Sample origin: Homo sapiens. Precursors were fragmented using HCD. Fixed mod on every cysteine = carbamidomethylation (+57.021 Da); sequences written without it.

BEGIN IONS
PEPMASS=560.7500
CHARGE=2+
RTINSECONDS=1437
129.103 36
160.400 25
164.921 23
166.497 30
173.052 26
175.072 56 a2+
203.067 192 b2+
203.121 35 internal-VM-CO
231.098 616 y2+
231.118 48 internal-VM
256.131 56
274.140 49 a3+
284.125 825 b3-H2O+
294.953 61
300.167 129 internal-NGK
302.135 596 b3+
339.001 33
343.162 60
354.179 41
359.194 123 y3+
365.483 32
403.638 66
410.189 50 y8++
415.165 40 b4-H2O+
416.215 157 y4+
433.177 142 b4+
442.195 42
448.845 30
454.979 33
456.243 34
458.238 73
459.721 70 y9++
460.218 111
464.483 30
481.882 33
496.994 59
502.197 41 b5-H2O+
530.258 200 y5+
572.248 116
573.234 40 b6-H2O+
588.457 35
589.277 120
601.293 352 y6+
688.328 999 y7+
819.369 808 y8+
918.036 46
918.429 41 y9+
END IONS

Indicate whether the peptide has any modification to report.
The answer is no.

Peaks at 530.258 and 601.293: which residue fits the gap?
The spacing of 71.035 matches alanine (A), whose residue mass is 71.037.

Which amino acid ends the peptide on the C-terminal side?
Aspartate, D.

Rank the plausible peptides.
{"DSVMSANGKPD": 0.99}

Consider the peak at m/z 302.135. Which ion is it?
Identity of m/z 302.135: b3+ - the first 3 residues (DSV), charge 1+.

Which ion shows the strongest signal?
Assignment for m/z 688.328: y7+, i.e. the last 7 residues (SANGKPD), charge 1+.